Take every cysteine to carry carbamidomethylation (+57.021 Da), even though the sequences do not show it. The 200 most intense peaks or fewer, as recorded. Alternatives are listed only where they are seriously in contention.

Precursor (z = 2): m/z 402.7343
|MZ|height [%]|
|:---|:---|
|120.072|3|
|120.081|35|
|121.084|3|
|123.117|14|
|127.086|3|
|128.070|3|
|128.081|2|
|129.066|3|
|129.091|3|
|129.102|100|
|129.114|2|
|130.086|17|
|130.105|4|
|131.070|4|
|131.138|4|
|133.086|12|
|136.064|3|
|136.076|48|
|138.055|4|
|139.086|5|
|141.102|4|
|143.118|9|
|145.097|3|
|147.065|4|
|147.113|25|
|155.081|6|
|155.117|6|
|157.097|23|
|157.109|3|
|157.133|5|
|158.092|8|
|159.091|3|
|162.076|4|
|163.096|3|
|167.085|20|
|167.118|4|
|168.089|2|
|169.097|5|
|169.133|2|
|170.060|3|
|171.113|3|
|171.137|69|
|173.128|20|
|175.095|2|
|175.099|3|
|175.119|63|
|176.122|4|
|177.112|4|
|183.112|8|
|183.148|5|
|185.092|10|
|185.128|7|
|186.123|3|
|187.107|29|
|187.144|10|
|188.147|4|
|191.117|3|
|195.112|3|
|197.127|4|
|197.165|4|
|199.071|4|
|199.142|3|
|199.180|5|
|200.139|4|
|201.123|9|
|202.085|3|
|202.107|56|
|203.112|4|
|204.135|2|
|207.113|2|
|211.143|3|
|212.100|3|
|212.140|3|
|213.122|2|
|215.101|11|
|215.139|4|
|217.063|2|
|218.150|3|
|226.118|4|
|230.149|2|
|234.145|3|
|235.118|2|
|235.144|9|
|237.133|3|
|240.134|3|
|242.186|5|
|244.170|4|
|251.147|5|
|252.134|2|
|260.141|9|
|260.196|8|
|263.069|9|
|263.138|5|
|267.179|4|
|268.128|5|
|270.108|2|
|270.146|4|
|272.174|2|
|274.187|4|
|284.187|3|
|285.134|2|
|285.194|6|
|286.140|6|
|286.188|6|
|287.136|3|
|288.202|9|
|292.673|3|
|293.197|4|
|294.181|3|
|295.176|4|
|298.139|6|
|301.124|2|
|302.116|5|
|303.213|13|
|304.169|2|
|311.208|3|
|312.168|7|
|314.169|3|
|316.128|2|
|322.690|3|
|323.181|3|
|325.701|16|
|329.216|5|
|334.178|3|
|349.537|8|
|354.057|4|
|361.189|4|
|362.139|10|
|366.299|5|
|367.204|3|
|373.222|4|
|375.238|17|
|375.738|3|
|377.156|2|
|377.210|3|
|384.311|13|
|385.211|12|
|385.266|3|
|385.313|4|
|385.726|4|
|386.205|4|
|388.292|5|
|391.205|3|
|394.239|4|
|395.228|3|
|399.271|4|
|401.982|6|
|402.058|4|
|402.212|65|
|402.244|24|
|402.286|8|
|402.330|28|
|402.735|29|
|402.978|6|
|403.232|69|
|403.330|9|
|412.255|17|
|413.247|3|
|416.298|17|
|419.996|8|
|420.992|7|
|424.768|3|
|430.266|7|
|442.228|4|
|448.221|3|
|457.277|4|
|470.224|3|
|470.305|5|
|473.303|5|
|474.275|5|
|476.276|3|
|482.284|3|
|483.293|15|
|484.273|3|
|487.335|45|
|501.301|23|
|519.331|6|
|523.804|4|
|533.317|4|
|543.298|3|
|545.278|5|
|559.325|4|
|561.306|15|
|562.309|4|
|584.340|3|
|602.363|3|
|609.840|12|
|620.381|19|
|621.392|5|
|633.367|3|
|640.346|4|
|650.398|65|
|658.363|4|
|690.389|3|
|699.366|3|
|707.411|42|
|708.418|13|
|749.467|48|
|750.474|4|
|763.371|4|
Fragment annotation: y1 +K = 147.11 | y2 +I = 260.20 | y3 +K = 388.29 | y4 +M = 519.33 | y5 +T = 620.38 | y6 +S = 707.41 | b2 +PS = 185.09 | b3 +T = 286.14 | b5 +MK = 545.28 | b6 +I = 658.36 | y1-H2O = 129.10 | y1-NH3 = 130.09 | y2-H2O = 242.19 | y5-H2O = 602.36 | y6-NH3 = 690.39 | b3-H2O = 268.13 | b6-H2O = 640.35 | a2 = 157.10 | precursor 2+ = 402.74 | y1-H2O iso1 = 130.11 | y6 iso1 = 708.42
Proposed peptide: PSTMKIK (confidence 0.80); else PSTMKLK (confidence 0.10)
Observed mass: 803.454 Da

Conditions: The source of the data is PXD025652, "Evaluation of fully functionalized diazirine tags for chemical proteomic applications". Sample species: Homo sapiens. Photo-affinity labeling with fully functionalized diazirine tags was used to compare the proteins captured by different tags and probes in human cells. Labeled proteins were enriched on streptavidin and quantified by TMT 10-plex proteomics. The protease here was trypsin. Measured on Orbitrap Fusion Lumos (HCD).